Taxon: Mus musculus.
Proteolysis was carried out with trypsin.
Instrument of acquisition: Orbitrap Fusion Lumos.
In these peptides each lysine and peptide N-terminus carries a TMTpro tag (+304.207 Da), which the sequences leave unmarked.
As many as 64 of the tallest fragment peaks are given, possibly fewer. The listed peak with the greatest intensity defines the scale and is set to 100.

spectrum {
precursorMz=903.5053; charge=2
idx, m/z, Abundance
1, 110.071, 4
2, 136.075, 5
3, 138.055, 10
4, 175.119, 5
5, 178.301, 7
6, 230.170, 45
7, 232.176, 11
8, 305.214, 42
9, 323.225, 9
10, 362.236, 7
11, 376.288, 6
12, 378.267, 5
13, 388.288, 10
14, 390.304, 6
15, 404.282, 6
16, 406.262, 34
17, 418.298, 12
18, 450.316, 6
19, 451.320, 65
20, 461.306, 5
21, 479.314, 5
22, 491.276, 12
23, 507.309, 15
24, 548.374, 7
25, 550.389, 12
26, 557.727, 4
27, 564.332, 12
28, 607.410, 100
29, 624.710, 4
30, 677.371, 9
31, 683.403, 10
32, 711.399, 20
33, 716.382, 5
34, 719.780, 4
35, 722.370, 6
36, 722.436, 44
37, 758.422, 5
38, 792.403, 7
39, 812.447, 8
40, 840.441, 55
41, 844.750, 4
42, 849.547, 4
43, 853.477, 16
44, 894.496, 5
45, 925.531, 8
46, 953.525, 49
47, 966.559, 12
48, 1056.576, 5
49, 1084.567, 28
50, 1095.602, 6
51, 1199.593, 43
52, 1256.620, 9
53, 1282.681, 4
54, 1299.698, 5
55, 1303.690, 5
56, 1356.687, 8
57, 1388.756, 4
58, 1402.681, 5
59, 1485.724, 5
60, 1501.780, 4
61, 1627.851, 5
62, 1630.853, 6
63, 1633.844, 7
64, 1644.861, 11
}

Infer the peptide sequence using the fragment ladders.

Precursor record: m/z 903.5053 | charge 2+ | neutral mass 1804.996 Da.

Start at 19.018 (water plus a proton) and follow the y series from the C-terminus:
y1 451.320: +432.302 = K(+304.21)
y2 550.389: +99.069 = V
y3 607.410: +57.021 = G
y4 722.436: +115.026 = D
y5 853.477: +131.041 = M
y6 966.559: +113.082 = L/I
y7 1095.602: +129.043 = E
y9 1299.698: +204.096 = a gap (could be F + G, in either order)
From the final y ion to the full peptide (MH+): 506.31 = tentatively T + T, after taking off the terminal +304.21

From a start of one proton (1.007), the b ions read from the N-terminal end:
b1 406.262: +405.255 = T with the terminal +304.21
b2 507.309: +101.047 = T
b3 564.332: +57.023 = G
b4 711.399: +147.067 = F
b5 840.441: +129.042 = E
b6 953.525: +113.084 = L/I
b7 1084.567: +131.042 = M
b8 1199.593: +115.026 = D
b9 1256.620: +57.027 = G
MH+ less water exceeds the last b ion by 531.37, corresponding to a gap (could be K(+304.21) + V, in either order)

The spectrum is assigned to TTGFELMDGVK, calculated mass 1804.989 Da. The masses do not tell L from I, so that choice is not read from the ladders.

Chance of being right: 99%
Annotated peaks:
305.214: cleaved tag
378.267: a1
406.262: b1
451.320: y1
479.314: a2
507.309: b2
550.389: y2
564.332: b3
607.410: y3
683.403: a4
711.399: b4
722.436: y4
812.447: a5
840.441: b5
853.477: y5
894.496: precursor-H2O^2+
925.531: a6
953.525: b6
966.559: y6
1056.576: a7
1084.567: b7
1095.602: y7
1199.593: b8
1256.620: b9
1299.698: y9